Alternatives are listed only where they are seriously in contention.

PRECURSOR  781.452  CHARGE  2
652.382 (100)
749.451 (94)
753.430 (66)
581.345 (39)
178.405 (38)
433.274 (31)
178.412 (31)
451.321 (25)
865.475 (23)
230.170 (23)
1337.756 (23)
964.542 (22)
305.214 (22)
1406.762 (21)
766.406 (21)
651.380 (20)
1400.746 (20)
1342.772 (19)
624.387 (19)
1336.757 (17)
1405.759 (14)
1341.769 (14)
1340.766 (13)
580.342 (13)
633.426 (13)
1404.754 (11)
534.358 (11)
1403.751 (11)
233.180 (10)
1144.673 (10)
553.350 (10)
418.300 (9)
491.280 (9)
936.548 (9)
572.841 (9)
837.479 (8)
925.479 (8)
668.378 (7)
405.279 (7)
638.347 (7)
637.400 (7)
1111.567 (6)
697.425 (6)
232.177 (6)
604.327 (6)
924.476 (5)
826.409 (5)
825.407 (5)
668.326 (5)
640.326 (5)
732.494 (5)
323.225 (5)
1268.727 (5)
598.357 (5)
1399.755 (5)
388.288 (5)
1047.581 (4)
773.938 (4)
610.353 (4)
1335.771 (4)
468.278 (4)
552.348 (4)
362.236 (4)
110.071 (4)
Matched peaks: 749.45: precursor-CH4SO++, 451.32: y1, 865.48: b5, 964.54: b6, 305.21: intact tag, 766.41: b4, 580.34: y2-H2O, 633.43: y3-CH4SO, 534.36: y2-CH4SO, 491.28: b2, 936.55: a6, 837.48: a5, 638.35: b3, 697.43: y3, 732.49: y4-CH4SO, 598.36: y2, 1047.58: b7-CH4SO, 610.35: a3, 362.24: b1
Putative IDs: {"(tmtpro)-GEFQVVM(ox)K(tmtpro)": 0.90}
Chemical formula: C58[13C]14H118N12[15N]4O19S | Monoisotopic mass: 1560.8831 Da | Explained intensity: 31% | Bonds covered: 7 of 7 | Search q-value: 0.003 | From protein: Paladin (PALD1, Q9ULE6) | Protein positions: 704-711 | Taxon: Homo sapiens | Observed mass: 1560.889 Da | Order not fixed by the main ion series: none

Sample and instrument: Material from Homo sapiens was analysed. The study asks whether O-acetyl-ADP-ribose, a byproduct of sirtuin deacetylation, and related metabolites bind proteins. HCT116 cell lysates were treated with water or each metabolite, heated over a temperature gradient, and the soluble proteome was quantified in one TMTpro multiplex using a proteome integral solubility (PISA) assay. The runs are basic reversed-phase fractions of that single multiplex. Recorded for this sample: strain: HCT116; material: cell lysate; extract: soluble fraction after 48-58 °C heat gradient; multiplexed treatments: water control, O-acetyl-ADP-ribose, ADP-ribose, nicotinamide, NAD, AMP (1 mM each). Digestion was done with trypsin. Acquisition details: instrument Orbitrap Fusion Lumos, fragmentation HCD.